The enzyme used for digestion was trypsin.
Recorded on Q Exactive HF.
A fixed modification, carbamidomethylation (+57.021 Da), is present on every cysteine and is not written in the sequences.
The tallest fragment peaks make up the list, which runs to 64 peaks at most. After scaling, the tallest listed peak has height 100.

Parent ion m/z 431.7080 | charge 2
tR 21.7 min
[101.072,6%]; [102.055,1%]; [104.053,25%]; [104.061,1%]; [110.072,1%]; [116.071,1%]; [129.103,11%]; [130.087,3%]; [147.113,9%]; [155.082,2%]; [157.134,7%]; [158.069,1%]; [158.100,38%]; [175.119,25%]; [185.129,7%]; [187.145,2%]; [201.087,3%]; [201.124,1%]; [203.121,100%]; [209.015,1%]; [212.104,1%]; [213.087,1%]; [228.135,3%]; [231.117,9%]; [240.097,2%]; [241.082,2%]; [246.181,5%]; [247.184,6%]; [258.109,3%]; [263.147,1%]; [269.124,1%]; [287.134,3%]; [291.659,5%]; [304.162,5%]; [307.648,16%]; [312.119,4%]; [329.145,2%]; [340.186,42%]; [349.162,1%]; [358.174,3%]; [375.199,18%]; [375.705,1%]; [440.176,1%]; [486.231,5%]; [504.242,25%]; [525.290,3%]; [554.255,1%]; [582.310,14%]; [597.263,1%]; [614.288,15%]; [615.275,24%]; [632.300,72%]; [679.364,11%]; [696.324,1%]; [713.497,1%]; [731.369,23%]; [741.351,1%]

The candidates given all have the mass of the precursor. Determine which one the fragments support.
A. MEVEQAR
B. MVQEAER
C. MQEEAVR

B - MVQEAER. Match counts for b and y ions: 2 for A, 7 for B and 2 for C.

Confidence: near certain
Interpreted peaks:
175.119: y1
304.162: y2
375.199: y3
504.242: y4
632.300: y5
731.369: y6
231.117: b2
287.134: y2-NH3
358.174: y3-NH3
486.231: y4-H2O
614.288: y5-H2O
615.275: y5-NH3
307.648: y5-H2O^2+
203.121: a2
201.087: internal EA
228.135: internal VQ
240.097: internal QE-H2O
258.109: internal QE
329.145: internal QEA
101.072: imm Q
102.055: imm E
104.053: imm M